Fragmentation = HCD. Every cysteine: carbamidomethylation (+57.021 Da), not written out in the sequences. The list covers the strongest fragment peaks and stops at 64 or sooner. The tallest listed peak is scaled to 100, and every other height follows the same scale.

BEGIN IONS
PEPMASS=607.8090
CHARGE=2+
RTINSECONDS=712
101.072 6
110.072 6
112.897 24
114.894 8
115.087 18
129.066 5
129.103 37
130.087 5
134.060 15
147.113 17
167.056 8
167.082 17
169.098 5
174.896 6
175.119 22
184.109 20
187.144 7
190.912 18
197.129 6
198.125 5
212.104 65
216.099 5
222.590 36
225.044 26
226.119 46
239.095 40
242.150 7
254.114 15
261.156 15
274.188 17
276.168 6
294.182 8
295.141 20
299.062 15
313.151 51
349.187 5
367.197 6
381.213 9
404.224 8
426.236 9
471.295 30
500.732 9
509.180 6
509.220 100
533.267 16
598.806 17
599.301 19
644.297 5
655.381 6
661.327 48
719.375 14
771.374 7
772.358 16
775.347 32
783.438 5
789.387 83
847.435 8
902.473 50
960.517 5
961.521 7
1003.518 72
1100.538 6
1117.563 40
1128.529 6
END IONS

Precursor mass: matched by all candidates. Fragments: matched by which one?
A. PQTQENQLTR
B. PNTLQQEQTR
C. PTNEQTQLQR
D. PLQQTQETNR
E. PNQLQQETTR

B, peptide PNTLQQEQTR.

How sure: high, 99%
What each peak is:
m/z 175.119: y1
m/z 276.168: y2
m/z 404.224: y3
m/z 533.267: y4
m/z 661.327: y5
m/z 789.387: y6
m/z 902.473: y7
m/z 1003.518: y8
m/z 1117.563: y9
m/z 212.104: b2
m/z 313.151: b3
m/z 426.236: b4
m/z 644.297: y5-NH3
m/z 771.374: y6-H2O
m/z 772.358: y6-NH3
m/z 1100.538: y9-NH3
m/z 295.141: b3-H2O
m/z 184.109: a2
m/z 598.806: precursor-H2O 2+
m/z 599.301: precursor-NH3 2+
m/z 216.099: internal NT
m/z 242.150: internal LQ
m/z 101.072: immonium Q